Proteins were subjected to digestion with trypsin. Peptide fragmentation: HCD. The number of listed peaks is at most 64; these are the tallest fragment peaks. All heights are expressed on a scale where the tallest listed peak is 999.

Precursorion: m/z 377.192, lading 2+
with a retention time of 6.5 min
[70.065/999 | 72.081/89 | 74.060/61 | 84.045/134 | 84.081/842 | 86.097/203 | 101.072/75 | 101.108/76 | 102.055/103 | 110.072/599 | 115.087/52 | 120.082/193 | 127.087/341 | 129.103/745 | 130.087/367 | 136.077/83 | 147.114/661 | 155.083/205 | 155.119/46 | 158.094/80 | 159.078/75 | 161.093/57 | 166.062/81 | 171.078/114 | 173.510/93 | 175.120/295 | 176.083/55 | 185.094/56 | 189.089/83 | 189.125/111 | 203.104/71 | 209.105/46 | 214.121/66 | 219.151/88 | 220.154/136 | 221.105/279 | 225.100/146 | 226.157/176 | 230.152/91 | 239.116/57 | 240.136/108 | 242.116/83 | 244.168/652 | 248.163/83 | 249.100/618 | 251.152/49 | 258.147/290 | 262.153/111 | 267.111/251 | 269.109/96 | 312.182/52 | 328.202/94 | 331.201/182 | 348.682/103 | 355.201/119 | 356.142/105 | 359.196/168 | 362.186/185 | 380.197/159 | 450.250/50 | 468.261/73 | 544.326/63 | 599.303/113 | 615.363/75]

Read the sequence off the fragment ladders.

Precursor record: m/z 377.192 | charge 2+ | neutral mass 752.369 Da.

Beginning at water plus a proton (19.018), read the y ions from the C-terminus:
y1 147.114: +128.096 = K
y2 244.168: +97.054 = P
y3 331.201: +87.033 = S
y4 468.261: +137.060 = H
y5 599.303: +131.042 = M
Last y -> MH+ (whole peptide): 154.07 = a gap, perhaps G + P

These steps get as far as (154.07 Da)MHSPK, leaving the gaps open.

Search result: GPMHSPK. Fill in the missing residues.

154.07 = GP (calculated 154.074)
Its calculated mass is 752.364 Da, and the precursor gives 752.369.

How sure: 99%
Identified fragments: P immonium (70.065), K-NH3 immonium (84.081), K immonium (101.108), H immonium (110.072), a2 (127.087), y1-H2O (129.103), y1-NH3 (130.087), y1 (147.114), b2 (155.083), y2-H2O (226.157), y2 (244.168), y3 (331.201), y6^2 (348.682), int. MHS (356.142), y4-H2O (450.250), y4 (468.261), y5 (599.303)